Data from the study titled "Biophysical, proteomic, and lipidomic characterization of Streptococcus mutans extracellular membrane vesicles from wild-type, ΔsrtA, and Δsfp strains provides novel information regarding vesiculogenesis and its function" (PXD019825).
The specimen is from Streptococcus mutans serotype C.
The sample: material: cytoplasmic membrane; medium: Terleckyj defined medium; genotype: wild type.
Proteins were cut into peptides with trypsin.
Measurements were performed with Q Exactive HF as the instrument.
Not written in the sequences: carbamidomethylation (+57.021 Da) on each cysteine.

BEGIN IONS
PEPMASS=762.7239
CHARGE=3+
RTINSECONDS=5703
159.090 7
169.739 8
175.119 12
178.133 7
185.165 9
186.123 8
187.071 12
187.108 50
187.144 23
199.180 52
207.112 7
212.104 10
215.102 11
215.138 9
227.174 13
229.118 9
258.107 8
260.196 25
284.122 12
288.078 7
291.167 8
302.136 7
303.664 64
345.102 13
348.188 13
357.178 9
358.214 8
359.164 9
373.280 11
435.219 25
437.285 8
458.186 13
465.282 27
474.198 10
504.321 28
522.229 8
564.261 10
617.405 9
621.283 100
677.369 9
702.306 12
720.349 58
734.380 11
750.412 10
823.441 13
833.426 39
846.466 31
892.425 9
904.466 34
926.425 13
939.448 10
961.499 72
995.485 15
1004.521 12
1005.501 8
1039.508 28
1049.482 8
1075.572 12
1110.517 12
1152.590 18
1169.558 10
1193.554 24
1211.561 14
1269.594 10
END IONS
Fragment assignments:
y3 +SGK: 291.167
y4 +G: 348.188
y5 +S: 435.219
y6 +E: 564.261
y7 +G: 621.283
y8 +V: 720.349
y9 +I: 833.426
y10 +A: 904.466
b2 +DV: 215.102
b3 +S: 302.136
b9: 1039.508
b11 +ET: 1269.594
y2-H2O: 186.123
b3-H2O: 284.122
a2: 187.108
Best candidate: DVSFYLEKGETLAIVGESGSGK (99%)
PTMs: none; Formula: C101H160N24O36; Theoretical neutral mass: 2285.1427 Da; Matched intensity: 35%; Cleavages seen: 12 of 21; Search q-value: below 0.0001; Taxon: Streptococcus mutans; Measured neutral mass: 2285.150 Da; Order not shown by the fragments: D1-V2, F4-G9, E10-T11, S20-K22